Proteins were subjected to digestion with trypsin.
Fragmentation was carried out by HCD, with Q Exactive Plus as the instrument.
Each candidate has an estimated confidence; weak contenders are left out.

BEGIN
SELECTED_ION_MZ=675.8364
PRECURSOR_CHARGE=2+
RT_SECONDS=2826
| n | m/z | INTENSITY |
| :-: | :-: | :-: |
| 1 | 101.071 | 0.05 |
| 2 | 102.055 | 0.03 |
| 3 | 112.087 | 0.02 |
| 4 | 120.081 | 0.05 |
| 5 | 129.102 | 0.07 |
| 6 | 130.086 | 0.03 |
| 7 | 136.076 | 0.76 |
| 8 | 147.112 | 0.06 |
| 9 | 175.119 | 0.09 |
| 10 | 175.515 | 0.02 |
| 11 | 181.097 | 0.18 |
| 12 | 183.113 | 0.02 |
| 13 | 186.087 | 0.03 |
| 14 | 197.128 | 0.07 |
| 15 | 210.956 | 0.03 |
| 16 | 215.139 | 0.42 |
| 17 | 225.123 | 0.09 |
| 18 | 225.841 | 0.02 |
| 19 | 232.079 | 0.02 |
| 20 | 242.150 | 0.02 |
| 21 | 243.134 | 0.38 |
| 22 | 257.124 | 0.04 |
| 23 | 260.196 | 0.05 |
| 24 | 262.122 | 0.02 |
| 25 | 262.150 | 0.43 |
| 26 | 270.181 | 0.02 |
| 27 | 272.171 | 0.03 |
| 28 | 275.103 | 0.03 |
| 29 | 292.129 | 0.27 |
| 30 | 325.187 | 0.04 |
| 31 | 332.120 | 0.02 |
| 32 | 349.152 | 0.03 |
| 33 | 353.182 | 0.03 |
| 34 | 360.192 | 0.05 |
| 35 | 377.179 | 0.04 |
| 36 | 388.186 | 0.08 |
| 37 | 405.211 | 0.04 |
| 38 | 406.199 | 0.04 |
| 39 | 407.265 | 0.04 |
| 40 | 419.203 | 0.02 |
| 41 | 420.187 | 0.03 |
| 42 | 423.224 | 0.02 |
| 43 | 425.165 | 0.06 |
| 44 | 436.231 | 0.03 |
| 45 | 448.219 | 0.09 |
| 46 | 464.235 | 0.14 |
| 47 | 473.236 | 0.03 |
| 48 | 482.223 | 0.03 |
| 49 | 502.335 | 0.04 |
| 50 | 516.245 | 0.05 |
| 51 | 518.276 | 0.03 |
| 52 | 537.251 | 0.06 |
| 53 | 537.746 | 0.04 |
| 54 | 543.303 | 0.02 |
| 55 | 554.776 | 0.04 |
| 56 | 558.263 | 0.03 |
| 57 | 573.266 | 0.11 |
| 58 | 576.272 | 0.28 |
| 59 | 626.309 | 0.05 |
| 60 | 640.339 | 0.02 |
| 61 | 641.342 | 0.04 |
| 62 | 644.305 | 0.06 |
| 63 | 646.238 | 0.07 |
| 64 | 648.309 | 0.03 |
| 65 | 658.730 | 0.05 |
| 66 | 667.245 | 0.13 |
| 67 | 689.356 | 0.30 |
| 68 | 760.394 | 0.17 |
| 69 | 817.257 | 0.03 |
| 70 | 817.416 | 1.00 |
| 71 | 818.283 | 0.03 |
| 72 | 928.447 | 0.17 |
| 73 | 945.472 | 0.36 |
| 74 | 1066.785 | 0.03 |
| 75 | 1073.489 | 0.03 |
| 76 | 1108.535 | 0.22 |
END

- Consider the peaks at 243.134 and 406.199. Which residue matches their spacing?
  The two peaks differ by 163.065; this matches tyrosine (Y), residue mass 163.063.

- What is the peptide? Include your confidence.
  {"ELYQGAIQADSR": "high, 99%"}

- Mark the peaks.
  m/z 101.07: imm(Q)
m/z 102.06: a1
m/z 112.09: imm(R-NH3)
m/z 136.08: imm(Y)
m/z 175.12: y1
m/z 186.09: internal QG
m/z 215.14: a2
m/z 225.12: b2-H2O
m/z 242.15: internal IQ
m/z 243.13: b2
m/z 257.12: internal QGA
m/z 262.15: y2
m/z 292.13: internal YQ
m/z 349.15: internal YQG
m/z 377.18: y3
m/z 388.19: b3-H2O
m/z 405.21: internal LYQ
m/z 406.20: b3
m/z 420.19: internal YQGA
m/z 448.22: y4
m/z 464.24: y9-H2O++
m/z 473.24: y9++
m/z 516.25: b4-H2O
m/z 554.78: y10++
m/z 558.26: y5-H2O
m/z 573.27: b5-H2O
m/z 576.27: y5
m/z 644.31: b6-H2O
m/z 689.36: y6
m/z 760.39: y7
m/z 817.42: y8
m/z 928.45: y9-NH3
m/z 945.47: y9
m/z 1108.54: y10

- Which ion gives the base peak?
  m/z 817.416 is assigned as y8, that is, the last 8 residues (GAIQADSR), charge 1+.